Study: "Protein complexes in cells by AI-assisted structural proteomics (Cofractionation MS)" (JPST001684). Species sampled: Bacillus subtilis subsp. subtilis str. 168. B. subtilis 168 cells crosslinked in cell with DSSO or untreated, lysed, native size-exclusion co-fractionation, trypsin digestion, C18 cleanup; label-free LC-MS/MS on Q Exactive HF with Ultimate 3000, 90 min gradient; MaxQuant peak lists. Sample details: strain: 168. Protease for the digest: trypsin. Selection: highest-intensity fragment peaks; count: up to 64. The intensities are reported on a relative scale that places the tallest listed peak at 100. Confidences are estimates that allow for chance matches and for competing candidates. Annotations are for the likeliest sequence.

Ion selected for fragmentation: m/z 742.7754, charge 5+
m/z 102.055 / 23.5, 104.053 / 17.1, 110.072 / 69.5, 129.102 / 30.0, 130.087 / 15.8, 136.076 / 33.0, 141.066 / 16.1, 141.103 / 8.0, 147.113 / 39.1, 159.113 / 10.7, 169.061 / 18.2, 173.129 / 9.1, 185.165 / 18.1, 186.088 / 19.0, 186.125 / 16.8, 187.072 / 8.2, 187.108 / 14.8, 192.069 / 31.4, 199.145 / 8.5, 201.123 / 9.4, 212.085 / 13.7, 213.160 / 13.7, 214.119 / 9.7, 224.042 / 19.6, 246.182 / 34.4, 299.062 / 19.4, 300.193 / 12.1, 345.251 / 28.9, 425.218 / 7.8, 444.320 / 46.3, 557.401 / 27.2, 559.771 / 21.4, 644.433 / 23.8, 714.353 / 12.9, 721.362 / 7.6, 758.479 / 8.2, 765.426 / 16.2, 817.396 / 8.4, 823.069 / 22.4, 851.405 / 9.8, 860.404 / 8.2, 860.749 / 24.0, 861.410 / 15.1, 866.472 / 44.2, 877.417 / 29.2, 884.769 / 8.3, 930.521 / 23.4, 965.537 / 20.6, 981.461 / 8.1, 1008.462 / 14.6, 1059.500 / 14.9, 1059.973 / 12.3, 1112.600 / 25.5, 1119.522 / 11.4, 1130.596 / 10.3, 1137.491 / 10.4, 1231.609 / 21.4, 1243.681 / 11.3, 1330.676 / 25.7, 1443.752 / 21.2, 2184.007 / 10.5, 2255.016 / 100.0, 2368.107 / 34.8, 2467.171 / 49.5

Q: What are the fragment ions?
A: 102.055 = imm E; 104.053 = imm M; 110.072 = imm H; 129.102 = y1-H2O; 130.087 = y1-NH3; 136.076 = imm Y; 147.113 = y1; 169.061 = b2-NH3; 173.129 = y3^2; 185.165 = int(IV-CO); 186.088 = b2; 187.072 = int(EG); 199.145 = int(VV); 201.123 = int(VT); 213.160 = int(IV); 246.182 = y2; 300.193 = int(SIV); 345.251 = y3; 444.320 = y4; 557.401 = y5; 644.433 = y6; 714.353 = b7; 758.479 = y7; 823.069 = b23^3; 860.404 = b8-NH3; 860.749 = b24^3; 877.417 = b8; 930.521 = y9; 1008.462 = b9; 1059.500 = b20^2; 1112.600 = y11-H2O; 1130.596 = y11; 1137.491 = b10; 1243.681 = y12; 2255.016 = b21; 2368.107 = b22; 2467.171 = b23

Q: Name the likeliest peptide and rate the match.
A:
  ANGVRTDYMEPVTHTESGTAHIVLAEGDNSIVVVK [99%]